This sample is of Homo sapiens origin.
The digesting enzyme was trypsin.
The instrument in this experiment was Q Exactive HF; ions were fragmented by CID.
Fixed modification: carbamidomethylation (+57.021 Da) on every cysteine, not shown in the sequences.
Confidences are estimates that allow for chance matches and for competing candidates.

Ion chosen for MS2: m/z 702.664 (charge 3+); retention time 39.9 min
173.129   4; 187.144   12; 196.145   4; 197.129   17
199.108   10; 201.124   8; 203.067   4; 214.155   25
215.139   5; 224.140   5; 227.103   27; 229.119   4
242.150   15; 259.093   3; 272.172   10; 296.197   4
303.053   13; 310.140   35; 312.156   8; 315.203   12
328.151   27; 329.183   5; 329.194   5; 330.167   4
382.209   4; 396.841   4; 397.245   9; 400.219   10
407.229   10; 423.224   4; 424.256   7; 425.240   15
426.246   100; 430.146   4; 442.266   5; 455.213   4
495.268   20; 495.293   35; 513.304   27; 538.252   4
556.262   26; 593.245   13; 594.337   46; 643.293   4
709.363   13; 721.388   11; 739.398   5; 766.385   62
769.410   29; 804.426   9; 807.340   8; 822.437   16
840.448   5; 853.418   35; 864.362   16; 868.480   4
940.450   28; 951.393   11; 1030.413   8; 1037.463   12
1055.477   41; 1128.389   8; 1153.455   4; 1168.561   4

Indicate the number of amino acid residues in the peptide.
It has 20 residues.

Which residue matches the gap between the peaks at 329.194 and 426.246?
The step is 97.052; proline (P) has residue mass 97.053 and matches it.

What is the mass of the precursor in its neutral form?
2104.970 Da; that is (m/z − 1.00728) times 3.

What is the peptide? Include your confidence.
- QISLAPETLDSSGDVS[Phospho]PGPR - confident

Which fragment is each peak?
272.172	y2
329.194	y3
426.246	y4
593.245	y5
807.340	y7
864.362	y8
951.393	y9
1153.455	y11
242.150	b2
329.183	b3
442.266	b4
513.304	b5
739.398	b7
840.448	b8
495.268	y5-98
594.337	y6-98
709.363	y7-98
766.385	y8-98
853.418	y9-98
940.450	y10-98
1055.477	y11-98
1168.561	y12-98
224.140	b2-18
312.156	b3-17
424.256	b4-18
425.240	b4-17
495.293	b5-18
721.388	b7-18
822.437	b8-18
214.155	a2
173.129	IS-28 internal
187.144	TL-28 internal
197.129	TL-18 internal
199.108	PE-28 internal
201.124	IS internal
203.067	DS internal
215.139	TL internal
227.103	PE internal
229.119	LD internal
310.140	PET-18 internal
328.151	PET internal
330.167	TLD internal
556.262	PETLD internal
643.293	PETLDS internal

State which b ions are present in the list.
b2, b3, b4, b5, b7 and b8.

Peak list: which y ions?
y2, y3, y4, y5, y7, y8, y9 and y11.

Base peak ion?
m/z 426.246: y4, the last 4 residues (PGPR), charge 1+.